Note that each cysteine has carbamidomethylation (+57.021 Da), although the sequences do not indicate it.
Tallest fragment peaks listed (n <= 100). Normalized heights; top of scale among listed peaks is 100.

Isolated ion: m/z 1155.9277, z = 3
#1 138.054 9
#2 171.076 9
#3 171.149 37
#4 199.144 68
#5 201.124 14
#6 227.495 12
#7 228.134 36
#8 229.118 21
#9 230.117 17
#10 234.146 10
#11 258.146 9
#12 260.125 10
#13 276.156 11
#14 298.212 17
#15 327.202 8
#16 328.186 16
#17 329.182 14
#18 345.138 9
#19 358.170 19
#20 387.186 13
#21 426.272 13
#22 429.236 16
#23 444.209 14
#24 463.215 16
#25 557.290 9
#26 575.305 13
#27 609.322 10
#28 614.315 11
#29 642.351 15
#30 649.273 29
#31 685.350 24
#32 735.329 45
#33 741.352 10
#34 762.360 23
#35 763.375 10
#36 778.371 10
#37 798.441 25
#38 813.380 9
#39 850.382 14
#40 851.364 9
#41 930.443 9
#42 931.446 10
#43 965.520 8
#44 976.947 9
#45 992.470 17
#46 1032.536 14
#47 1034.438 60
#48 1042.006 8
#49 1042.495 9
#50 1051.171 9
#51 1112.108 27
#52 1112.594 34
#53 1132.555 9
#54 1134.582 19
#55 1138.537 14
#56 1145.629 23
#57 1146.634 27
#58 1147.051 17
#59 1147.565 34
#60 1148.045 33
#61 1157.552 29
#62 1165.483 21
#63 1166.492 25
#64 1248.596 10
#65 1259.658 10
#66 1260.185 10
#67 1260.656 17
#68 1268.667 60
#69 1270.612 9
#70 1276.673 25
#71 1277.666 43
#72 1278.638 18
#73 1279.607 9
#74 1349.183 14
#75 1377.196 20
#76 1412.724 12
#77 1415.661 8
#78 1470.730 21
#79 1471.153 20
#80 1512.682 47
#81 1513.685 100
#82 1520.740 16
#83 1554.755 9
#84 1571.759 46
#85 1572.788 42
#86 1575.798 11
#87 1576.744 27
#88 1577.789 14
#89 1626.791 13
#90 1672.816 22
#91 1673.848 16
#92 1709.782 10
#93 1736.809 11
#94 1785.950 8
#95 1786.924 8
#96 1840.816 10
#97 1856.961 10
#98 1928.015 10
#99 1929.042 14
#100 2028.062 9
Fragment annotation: 234.15 [y2], 463.22 [y4], 649.27 [y6], 762.36 [y7], 1132.56 [y10], 1672.82 [y15], 1785.95 [y16], 1856.96 [y17], 1928.02 [y18], 1112.11 [y21 2+], 1268.67 [y24 2+], 1377.20 [y26 2+], 1412.72 [y27 2+], 1520.74 [y29 2+], 199.14 [b2], 298.21 [b3], 426.27 [b4], 642.35 [b6], 930.44 [b9], 1554.76 [y14-NH3], 1259.66 [y24-H2O 2+], 1575.80 [y30-H2O 2+], 171.15 [a2], 327.20 [internal VVQ], 329.18 [internal VQT], 444.21 [internal VQTD], 931.45 [b9 13C]
Candidate: VVVQTDAGCPSEPVVAALTPVKDQEILGENDSK, strong
Mods: only the fixed ones
Chemical formula: C148H245N39O54S
Precursor error: +7.7 ppm
Bonds covered: 16 of 32
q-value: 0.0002
Order taken from the database: T5-D6, G8-C9, P10-E12, P13-V15, T19-D23, Q24-I26, G28-E29, N30-D31, S32-K33

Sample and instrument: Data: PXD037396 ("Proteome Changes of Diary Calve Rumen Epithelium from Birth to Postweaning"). organism=Bos taurus. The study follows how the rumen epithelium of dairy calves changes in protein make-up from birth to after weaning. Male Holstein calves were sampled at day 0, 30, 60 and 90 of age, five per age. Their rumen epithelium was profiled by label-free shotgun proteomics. Conditions of this sample: strain: Holstein; material: rumen epithelium. Digestion: trypsin. Instrument: Q Exactive HF; fragmentation: HCD.